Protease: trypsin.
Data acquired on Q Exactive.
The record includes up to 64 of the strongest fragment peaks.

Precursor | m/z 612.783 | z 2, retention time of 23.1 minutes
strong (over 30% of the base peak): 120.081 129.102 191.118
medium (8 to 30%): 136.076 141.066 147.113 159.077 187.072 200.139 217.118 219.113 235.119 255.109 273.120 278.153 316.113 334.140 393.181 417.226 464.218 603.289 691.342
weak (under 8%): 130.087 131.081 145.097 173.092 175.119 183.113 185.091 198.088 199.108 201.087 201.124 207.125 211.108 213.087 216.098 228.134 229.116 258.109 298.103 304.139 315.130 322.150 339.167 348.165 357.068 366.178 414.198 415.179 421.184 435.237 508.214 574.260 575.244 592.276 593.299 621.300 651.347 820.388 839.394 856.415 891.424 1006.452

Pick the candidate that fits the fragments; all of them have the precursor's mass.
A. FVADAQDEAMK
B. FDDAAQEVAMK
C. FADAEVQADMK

C fits best. b and y ions that find a matching peak: 2 for A, 2 for B and 11 for C.

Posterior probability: 0.99
Explained peaks: 120.081 (Imm-F), 129.102 (y1-18), 130.087 (y1-17), 147.113 (y1), 159.077 (internal AD-28), 173.092 (internal AE-28), 187.072 (internal AD), 191.118 (a2), 200.139 (internal VQ-28), 201.087 (internal AE), 201.124 (internal EV-28), 211.108 (internal EV-18), 219.113 (b2), 228.134 (internal VQ), 229.116 (internal EV), 258.109 (internal ADA), 278.153 (y2), 298.103 (internal DAE-18), 315.130 (internal QAD), 316.113 (internal DAE), 334.140 (b3), 393.181 (y3), 414.198 (internal VQAD), 415.179 (internal DAEV), 464.218 (y4), 574.260 (y5-18), 575.244 (y5-17), 592.276 (y5), 691.342 (y6), 820.388 (y7), 891.424 (y8), 1006.452 (y9)